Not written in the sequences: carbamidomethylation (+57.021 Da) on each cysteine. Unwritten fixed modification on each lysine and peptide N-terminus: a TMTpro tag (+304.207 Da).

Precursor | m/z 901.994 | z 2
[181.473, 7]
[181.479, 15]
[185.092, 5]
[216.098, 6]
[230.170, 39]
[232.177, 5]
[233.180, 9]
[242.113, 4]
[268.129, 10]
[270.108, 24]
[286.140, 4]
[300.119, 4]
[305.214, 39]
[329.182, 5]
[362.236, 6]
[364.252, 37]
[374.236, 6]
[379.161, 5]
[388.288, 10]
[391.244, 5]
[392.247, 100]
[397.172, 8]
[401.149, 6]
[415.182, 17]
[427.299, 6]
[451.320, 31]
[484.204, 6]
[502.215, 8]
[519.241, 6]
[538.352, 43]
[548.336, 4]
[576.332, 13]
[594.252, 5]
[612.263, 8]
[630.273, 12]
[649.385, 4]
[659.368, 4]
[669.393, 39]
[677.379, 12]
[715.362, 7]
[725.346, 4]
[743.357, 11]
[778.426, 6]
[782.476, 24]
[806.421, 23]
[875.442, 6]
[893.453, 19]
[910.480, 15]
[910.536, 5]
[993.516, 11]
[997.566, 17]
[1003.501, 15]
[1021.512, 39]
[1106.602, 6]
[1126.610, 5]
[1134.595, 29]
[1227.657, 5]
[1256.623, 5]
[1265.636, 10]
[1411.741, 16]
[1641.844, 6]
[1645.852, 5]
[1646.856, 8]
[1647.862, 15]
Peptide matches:
* SPSTESQLMSK - near certain, 99%
Mods: only the fixed ones | Molecular formula: C64[13C]14H133N15[15N]4O26S | Theoretical neutral mass: 1801.9741 Da | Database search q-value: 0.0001 | Measured neutral mass: 1801.973 Da | Order not fixed by the main ion series: P2-S3
Ion assignments: 185.092 [int(PS)], 216.098 [int(SQ)], 268.129 [int(PST-H2O)], 286.140 [int(PST)], 305.214 [cleaved tag], 329.182 [int(SQL)], 364.252 [a1], 392.247 [b1], 415.182 [int(PSTE)], 451.320 [y1], 502.215 [int(PSTES)], 538.352 [y2], 548.336 [a3], 576.332 [b3], 630.273 [int(PSTESQ)], 649.385 [a4], 659.368 [b4-H2O], 669.393 [y3], 677.379 [b4], 778.426 [a5], 782.476 [y4], 806.421 [b5], 875.442 [b6-H2O], 893.453 [b6], 910.536 [y5], 993.516 [a7], 997.566 [y6], 1003.501 [b7-H2O], 1021.512 [b7], 1106.602 [a8], 1126.610 [y7], 1134.595 [b8], 1227.657 [y8], 1265.636 [b9], 1411.741 [y10]

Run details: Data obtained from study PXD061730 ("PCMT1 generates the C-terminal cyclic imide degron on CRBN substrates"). The study's record names Homo sapiens and Mus musculus. Proteins were digested with trypsin. The instrument in this experiment was Orbitrap Eclipse; ions were fragmented by HCD.